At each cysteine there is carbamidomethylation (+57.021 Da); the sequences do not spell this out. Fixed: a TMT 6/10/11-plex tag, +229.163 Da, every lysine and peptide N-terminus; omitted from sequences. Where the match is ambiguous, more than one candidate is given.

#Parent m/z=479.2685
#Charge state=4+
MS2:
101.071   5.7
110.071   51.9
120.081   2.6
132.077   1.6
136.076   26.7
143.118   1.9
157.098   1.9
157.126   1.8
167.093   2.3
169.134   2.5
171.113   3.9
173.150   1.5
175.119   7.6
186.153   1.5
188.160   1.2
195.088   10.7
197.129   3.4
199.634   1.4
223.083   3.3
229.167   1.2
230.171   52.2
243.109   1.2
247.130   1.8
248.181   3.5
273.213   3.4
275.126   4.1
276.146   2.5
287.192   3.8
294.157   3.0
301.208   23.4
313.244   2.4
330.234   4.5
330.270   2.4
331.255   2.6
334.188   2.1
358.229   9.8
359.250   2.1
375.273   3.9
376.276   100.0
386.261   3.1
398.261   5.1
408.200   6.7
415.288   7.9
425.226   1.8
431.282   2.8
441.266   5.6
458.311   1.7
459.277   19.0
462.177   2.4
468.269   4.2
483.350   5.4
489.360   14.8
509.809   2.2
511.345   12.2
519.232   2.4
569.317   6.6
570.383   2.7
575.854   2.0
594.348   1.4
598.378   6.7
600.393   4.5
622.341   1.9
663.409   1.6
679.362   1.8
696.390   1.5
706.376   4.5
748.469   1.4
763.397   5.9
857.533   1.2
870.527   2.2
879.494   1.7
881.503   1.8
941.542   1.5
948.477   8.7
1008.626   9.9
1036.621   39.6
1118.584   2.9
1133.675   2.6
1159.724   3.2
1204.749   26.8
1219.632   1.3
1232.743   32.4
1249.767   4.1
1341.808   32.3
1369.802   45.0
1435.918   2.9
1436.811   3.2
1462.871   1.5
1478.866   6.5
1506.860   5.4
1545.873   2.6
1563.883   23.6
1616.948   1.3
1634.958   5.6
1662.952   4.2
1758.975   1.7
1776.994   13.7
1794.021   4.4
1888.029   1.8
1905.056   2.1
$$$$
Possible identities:
- APLSPTGLGQGHTGHVR (confident)
Modified residues: only the fixed ones
Monoisotopic mass: 1913.0434 Da
Precursor error: +0.8 ppm
Explained intensity: 26%
Backbone bonds with an ion: 12 of 16
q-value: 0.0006
From protein: Rho guanine nucleotide exchange factor 17 (ARHGEF17, Q96PE2)
Organism: Homo sapiens
Precursor neutral mass: 1913.045 Da
Stretches of unproven order: G7-L8, G9-Q10, G14-V16
Assigned peaks:
ion	m/z
y1	175.12
y4	468.27
y5	569.32
y6	706.38
y7	763.40
y9	948.48
y11	1118.58
y12	1219.63
b1	301.21
b2	398.26
b3	511.35
b4	598.38
a1	273.21
a3	483.35
a4	570.38
imm Q	101.07
imm H	110.07
intact tag	230.17

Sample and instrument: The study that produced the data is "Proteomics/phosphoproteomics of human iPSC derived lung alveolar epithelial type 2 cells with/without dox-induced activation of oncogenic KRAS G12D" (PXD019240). Sample source (organism): Homo sapiens. Peptides were generated by digestion with trypsin. Spectra from Q Exactive HF-X. Fragment m/z values are singly charged equivalents where a charge could be assigned, and as recorded otherwise.